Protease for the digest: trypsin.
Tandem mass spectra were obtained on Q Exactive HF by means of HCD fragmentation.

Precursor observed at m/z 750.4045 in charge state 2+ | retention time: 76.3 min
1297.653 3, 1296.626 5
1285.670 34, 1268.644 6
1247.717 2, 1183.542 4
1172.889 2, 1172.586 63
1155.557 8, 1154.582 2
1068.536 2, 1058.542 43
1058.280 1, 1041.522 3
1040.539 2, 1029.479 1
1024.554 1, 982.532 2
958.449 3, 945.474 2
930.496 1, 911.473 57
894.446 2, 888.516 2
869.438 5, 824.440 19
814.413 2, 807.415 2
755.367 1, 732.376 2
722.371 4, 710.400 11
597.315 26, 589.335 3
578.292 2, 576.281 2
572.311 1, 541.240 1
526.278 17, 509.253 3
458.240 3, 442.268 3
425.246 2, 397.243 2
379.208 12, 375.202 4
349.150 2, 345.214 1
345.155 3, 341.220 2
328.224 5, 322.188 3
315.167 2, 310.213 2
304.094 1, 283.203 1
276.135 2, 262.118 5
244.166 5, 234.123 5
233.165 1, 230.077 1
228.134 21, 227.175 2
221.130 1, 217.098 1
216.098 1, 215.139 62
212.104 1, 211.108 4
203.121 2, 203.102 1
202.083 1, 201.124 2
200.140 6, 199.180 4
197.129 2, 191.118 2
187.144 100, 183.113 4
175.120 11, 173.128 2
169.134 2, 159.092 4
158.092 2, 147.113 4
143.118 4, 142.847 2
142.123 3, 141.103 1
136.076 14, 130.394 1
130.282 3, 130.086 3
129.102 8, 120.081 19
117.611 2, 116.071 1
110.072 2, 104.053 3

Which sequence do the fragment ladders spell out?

The precursor ion (m/z 750.4045, charge 2+) has a neutral mass of 1498.794 Da.

y fragments, read from the C-terminus, starting with one water and one proton (19.018):
y1 175.120: +156.102 = R
y2 322.188: +147.068 = F
y3 379.208: +57.020 = G
y4 526.278: +147.070 = F
y5 597.315: +71.037 = A
y6 710.400: +113.085 = L/I
y7 824.440: +114.040 = N
y8 911.473: +87.033 = S
y9 1058.542: +147.069 = F
y10 1172.586: +114.044 = N
y11 1285.670: +113.084 = L/I
Last y -> MH+ (whole peptide): 214.13 = a mass that would fit L/I + T

b series (read from the N-terminus; start 1.007, a proton):
b2 215.139: +214.132 = a mass that would fit L/I + T
b3 328.224: +113.085 = L/I
b4 442.268: +114.044 = N
b5 589.335: +147.067 = F

Together the steps give {214.132}LNFSNLAFGFR, with each open stretch written as its mass. Mass does not tell L from I, so L stands for either.

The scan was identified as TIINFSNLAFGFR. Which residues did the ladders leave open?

TI accounts for the 214.132 gap (calc. 214.132).
The whole peptide comes to 1498.793 Da, against 1498.794 measured.

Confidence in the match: confident
Ion assignments: 175.120 [y1 +R]; 322.188 [y2 +F]; 379.208 [y3 +G]; 526.278 [y4 +F]; 597.315 [y5 +A]; 710.400 [y6 +L]; 824.440 [y7 +N]; 911.473 [y8 +S]; 1058.542 [y9 +F]; 1172.586 [y10 +N]; 1285.670 [y11 +I]; 215.139 [b2 +TI]; 328.224 [b3 +I]; 442.268 [b4 +N]; 589.335 [b5 +F]; 158.092 [y1-NH3]; 509.253 [y4-NH3]; 807.415 [y7-NH3]; 894.446 [y8-NH3]; 1040.539 [y9-H2O]; 1041.522 [y9-NH3]; 1154.582 [y10-H2O]; 1155.557 [y10-NH3]; 1268.644 [y11-NH3]; 197.129 [b2-H2O]; 310.213 [b3-H2O]; 572.311 [b5-NH3]; 187.144 [a2]; 199.180 [II-CO internal]; 200.140 [IN-CO internal]; 202.083 [SN internal]; 227.175 [II internal]; 228.134 [IN internal]; 234.123 [NF-CO internal]; 262.118 [NF internal]; 276.135 [AFG internal]; 315.167 [SNL internal]; 341.220 [IIN internal]; 349.150 [NFS internal]; 375.202 [INF internal]; 120.081 [imm. F]